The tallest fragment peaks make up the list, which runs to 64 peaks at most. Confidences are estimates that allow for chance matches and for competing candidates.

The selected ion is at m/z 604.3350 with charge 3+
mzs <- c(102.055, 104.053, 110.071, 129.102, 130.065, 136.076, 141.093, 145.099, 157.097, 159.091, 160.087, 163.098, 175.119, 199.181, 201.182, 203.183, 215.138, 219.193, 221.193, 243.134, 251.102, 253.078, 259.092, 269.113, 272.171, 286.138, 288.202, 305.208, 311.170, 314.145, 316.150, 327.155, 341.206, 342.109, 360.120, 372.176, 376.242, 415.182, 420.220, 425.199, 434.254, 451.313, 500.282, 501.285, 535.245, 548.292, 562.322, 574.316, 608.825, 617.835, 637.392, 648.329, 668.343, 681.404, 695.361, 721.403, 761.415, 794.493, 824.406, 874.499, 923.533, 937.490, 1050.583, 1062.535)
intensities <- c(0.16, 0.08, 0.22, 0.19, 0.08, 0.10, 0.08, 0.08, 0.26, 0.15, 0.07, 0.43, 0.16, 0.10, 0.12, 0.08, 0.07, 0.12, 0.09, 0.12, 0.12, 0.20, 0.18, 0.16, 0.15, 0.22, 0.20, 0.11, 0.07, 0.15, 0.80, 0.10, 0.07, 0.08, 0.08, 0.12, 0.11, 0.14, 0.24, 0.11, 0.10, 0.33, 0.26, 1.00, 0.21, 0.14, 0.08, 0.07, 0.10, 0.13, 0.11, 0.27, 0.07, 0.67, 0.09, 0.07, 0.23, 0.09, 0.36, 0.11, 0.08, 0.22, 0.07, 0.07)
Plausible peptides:
* [iTRAQ8plex]-ENFEIIIIDTSGR (confidence 99%)
Modifications: an iTRAQ 8-plex tag on the N-terminus
Mass error: +2.9 ppm
Explained intensity: 29%
Backbone bonds with an ion: 11 of 12
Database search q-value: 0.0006
Organism: Penaeus vannamei
Neutral mass: 1809.983 Da
Order taken from the database: S11-G12
Marked peaks:
* 316.150 = y6-NH3^2
* 824.406 = b4
* 648.329 = y6
* 420.220 = y4
* 761.415 = y7
* 937.490 = b5
* 535.245 = y5
* 102.055 = imm E
* 175.119 = y1
* 548.292 = b2
* 874.499 = y8
* 434.254 = b1
* 695.361 = b3
* 1050.583 = b6
* 160.087 = y3^2

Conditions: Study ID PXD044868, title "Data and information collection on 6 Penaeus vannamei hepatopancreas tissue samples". Organism: Penaeus vannamei. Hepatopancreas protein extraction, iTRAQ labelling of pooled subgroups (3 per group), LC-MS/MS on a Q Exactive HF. The sample: material: hepatopancreas; treatment: white spot syndrome virus infection; time: 12 h post infection. Proteolysis was carried out with trypsin. The mass spectrometer was Q Exactive HF.